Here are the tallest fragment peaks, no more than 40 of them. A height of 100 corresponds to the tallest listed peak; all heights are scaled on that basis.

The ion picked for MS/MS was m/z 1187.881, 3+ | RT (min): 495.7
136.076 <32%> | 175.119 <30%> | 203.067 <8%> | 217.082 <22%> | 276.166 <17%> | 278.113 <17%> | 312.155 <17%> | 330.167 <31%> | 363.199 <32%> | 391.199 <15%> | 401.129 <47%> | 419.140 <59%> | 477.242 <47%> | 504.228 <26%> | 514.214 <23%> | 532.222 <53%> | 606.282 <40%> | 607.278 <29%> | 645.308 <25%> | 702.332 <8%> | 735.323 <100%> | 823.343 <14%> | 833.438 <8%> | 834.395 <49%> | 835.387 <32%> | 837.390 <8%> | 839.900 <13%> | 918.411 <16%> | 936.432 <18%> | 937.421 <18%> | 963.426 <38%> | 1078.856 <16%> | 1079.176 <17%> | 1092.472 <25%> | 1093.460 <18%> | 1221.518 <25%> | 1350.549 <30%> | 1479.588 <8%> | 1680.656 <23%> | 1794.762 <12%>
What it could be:
* SDSEIIGYALDTLYNIISNEEEEEVEENSTR: almost certain
Modified residues: none
Molecular formula: C150H233N37O63
Monoisotopic mass: 3560.6166 Da
Backbone bonds with an ion: 19 of 30
Source protein: General vesicular transport factor p115 (USO1, O60763)
Protein positions: 74-104
Organism: Homo sapiens
Peak assignments: y6 at 735.323 | b4 at 419.140 | b5 at 532.222 | y7 at 834.395 | y4 at 477.242 | b4-H2O at 401.129 | y5 at 606.282 | y8 at 963.426 | y3 at 363.199 | imm. Y at 136.076 | int SEI at 330.167 | y11 at 1350.549 | y1 at 175.119 | a5 at 504.228 | b6 at 645.308 | y9 at 1092.472 | y10 at 1221.518 | b5-H2O at 514.214 | y14 at 1680.656 | int SE at 217.082 | b9 at 936.432 | int SEI-H2O at 312.155 | int YN at 278.113 | y2 at 276.166 | b9-H2O at 918.411 | int LYN at 391.199 | b7 at 702.332 | y12 at 1479.588 | b2 at 203.067

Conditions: The sample was taken from Homo sapiens. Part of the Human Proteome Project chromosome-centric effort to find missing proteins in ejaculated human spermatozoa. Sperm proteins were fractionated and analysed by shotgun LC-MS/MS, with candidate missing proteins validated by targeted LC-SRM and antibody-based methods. Recorded for this sample: material: ejaculated spermatozoa. Peptides were generated by digestion with trypsin. Spectra were acquired by HCD fragmentation.